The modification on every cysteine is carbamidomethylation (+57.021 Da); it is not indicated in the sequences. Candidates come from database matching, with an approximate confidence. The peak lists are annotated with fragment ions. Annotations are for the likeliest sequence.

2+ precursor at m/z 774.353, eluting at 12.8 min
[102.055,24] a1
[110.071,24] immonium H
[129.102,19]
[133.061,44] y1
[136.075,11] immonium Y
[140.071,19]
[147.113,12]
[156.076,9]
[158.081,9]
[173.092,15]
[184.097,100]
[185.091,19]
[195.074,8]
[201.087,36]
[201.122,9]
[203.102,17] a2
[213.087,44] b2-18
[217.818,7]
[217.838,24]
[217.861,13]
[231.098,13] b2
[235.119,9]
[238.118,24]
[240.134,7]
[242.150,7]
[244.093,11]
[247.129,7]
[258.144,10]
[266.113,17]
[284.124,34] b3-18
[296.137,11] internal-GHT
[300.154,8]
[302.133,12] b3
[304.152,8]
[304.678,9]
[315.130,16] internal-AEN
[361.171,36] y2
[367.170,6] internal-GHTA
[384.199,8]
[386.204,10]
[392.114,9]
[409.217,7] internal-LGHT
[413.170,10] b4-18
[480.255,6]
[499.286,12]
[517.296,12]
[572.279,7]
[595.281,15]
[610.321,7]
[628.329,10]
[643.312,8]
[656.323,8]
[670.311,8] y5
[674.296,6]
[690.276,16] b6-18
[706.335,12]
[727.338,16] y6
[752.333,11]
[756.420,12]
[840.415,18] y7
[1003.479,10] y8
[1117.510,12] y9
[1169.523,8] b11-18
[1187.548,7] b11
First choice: ETAENYLGHTAK(succ)N [strong, 90%]
Mods: succinylation on K12
Intensity explained: 41%
Backbone bonds with an ion: 9 of 12
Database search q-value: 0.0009
Source protein: Stress-70 protein, mitochondrial (Hspa9, P38647)
Position in protein: 176-188
Measured neutral mass: 1546.691 Da

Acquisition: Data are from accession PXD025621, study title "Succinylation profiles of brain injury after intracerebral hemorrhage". Species: Mus musculus. Sample conditions: strain: C57BL/6; material: brain tissue; treatment: sham (saline injection); time: 3 days after surgery; extract: succinyllysine-enriched peptides. Proteolysis: trypsin. Acquisition details: instrument Q Exactive HF, fragmentation HCD.